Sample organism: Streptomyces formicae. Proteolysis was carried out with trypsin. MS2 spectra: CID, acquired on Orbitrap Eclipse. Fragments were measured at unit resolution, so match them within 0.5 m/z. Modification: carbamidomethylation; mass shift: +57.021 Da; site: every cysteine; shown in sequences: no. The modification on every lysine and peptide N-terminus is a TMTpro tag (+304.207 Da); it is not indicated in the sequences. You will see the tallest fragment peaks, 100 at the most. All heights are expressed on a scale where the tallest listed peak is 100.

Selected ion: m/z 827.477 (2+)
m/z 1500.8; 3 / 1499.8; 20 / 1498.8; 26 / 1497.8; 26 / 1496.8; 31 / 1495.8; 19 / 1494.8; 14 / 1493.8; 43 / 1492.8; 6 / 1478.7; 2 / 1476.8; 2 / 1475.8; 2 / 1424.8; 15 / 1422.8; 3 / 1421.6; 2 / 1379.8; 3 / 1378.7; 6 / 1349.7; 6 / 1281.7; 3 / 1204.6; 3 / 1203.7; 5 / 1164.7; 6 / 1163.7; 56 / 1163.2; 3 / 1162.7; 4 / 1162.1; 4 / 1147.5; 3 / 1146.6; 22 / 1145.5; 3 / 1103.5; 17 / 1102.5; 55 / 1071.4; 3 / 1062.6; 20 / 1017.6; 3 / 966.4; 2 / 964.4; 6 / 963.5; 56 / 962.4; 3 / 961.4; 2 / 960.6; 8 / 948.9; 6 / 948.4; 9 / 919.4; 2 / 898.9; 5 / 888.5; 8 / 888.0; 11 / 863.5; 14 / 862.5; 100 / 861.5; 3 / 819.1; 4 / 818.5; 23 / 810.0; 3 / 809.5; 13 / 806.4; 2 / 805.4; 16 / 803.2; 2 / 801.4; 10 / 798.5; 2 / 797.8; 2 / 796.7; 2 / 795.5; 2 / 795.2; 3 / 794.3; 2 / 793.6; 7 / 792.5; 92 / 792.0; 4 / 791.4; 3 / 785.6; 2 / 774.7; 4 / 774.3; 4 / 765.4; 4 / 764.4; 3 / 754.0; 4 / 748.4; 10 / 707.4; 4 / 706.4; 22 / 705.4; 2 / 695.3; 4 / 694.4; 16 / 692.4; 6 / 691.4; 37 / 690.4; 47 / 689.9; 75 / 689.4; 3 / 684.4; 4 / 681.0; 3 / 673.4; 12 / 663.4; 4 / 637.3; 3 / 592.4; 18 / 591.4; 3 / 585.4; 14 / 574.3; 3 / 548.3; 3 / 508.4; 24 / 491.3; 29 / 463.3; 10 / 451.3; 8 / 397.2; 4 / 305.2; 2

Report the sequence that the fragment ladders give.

Neutral precursor mass: 1652.939 Da, from m/z 827.477 at charge 2+.

y series, read from the C-terminus, beginning at water plus a proton (19.018):
y1 451.3: +432.3 = K(+304.21)
y2 508.4: +57.1 = G
y3 637.3: +128.9 = E
y4 694.4: +57.1 = G
y5 765.4: +71.0 = A
y6 862.5: +97.1 = P
y7 963.5: +101.0 = T
y8 1062.6: +99.1 = V
y9 1163.7: +101.1 = T
Subtract the last y ion from the whole peptide (MH+): 490.2 = W with the terminal +304.21

We read the b series from the N-terminus, starting from a proton (1.007):
b1 491.3: +490.3 = W with the terminal +304.21
b2 592.4: +101.1 = T
b4 792.5: +200.1 = a gap that may be A + E, or L/I + S, or T + V (this step gives no order)
b6 960.6: +168.1 = a gap that may be A + P (this step gives no order)
b7 1017.6: +57.0 = G
b8 1146.6: +129.0 = E
b9 1203.7: +57.1 = G
MH+ - H2O - last b ion: 432.2 = K(+304.21)

Calculated mass 1652.938 Da; matched peptide WTVTPAGEGK.

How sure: 99%
Peak identities: 862.5: y6, 792.5: b4, 1163.7: y9, 963.5: y7, 491.3: b1, 508.4: y2, 818.5: parent-18^2, 1146.6: b8, 1062.6: y8, 592.4: b2, 694.4: y4, 863.5: y6 13C, 673.4: b3-18, 748.4: y5-17, 463.3: a1, 960.6: b6, 451.3: y1, 793.6: b4 13C, 964.4: y7 13C, 1164.7: y9 13C, 1203.7: b9, 663.4: a3, 765.4: y5, 695.3: y4 13C, 637.3: y3, 1147.5: b8 13C, 861.5: a5, 1145.5: y9-18, 764.4: a4, 1017.6: b7, 1204.6: b9 13C, 574.3: b2-18, 961.4: b6 13C